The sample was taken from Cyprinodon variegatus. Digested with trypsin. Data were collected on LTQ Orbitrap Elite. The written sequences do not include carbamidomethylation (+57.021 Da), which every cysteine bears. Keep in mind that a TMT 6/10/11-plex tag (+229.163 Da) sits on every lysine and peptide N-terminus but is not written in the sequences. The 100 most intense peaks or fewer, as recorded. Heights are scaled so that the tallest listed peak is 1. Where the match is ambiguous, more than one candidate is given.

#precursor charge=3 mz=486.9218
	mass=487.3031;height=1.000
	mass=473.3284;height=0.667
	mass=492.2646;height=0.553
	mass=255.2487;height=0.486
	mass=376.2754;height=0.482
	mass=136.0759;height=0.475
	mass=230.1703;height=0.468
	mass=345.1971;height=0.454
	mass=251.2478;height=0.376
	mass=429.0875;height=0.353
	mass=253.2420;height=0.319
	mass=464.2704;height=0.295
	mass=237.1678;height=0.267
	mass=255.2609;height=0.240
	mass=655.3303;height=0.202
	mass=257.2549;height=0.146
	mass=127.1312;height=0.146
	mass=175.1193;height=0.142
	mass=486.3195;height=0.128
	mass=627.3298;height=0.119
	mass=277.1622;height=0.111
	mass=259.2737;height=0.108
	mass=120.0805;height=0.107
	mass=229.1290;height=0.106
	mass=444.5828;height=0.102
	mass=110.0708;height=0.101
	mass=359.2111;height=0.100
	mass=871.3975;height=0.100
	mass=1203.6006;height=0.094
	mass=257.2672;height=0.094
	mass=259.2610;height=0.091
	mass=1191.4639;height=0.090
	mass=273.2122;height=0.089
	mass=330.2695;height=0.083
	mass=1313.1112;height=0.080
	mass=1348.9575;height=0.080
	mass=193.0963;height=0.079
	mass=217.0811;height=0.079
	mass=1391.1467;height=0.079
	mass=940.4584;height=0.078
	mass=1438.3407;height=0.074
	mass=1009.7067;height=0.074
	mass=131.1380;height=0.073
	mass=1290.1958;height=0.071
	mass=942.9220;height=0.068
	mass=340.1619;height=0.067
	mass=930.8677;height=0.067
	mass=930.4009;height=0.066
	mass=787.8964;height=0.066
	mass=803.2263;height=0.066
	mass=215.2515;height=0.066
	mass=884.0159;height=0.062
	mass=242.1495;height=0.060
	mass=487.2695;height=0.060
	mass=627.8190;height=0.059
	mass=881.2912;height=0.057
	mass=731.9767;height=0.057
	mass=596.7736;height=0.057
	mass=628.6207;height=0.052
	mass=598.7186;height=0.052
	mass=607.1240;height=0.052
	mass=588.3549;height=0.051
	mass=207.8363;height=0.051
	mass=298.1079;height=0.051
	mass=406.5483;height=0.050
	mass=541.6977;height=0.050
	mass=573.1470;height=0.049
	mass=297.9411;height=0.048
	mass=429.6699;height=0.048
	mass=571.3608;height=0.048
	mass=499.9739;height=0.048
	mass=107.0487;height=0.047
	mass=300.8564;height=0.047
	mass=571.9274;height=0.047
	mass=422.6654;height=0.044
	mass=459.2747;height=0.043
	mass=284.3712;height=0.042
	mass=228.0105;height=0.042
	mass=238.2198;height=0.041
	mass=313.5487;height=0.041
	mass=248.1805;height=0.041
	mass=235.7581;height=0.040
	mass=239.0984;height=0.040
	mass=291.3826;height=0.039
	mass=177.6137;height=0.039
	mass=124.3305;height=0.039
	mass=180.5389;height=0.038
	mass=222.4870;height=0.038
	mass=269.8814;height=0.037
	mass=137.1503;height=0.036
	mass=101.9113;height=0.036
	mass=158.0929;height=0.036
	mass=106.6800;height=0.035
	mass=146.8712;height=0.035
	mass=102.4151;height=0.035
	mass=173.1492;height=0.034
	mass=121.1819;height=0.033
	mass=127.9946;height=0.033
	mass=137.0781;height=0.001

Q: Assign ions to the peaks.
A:
mz,ion
376.28,y1 +K
473.33,y2 +P
237.17,y2++
588.35,y3 +D
345.20,b1 +D
492.26,b2 +F
655.33,b3 +Y
871.40,b5 +TD
464.27,a2
627.33,a3
120.08,F immonium
136.08,Y immonium
230.17,intact tag
127.13,tag reporter
131.14,tag reporter
137.08,Y immonium iso1

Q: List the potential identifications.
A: DFYTDDPK, probability 0.99

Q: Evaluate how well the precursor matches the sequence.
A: The error is -0.6 ppm relative to the theoretical m/z of 486.9221.